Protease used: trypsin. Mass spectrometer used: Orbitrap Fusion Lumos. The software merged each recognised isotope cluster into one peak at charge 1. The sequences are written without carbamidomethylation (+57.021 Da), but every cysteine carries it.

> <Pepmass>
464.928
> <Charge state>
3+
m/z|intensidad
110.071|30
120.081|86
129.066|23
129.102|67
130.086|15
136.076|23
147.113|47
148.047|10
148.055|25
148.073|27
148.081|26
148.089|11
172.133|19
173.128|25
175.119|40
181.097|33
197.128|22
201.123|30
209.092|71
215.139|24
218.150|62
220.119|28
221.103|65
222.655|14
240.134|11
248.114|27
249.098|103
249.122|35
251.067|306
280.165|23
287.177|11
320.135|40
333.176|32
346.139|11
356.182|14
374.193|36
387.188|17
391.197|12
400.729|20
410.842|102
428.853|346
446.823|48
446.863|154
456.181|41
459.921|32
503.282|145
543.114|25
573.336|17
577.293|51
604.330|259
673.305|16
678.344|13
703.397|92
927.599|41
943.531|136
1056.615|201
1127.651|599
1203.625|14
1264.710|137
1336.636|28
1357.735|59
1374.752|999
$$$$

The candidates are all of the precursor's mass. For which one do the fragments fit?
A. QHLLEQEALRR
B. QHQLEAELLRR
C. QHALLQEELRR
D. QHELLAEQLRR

C (QHALLQEELRR).

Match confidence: 99%
Fragment assignments: 175.119 y1, 222.655 y3 2+, 287.177 y4 2+, 943.531 y7, 1056.615 y8, 1127.651 y9, 1264.710 y10, 248.114 b2-H2O, 249.098 b2-NH3, 320.135 b3-NH3, 110.071 immonium H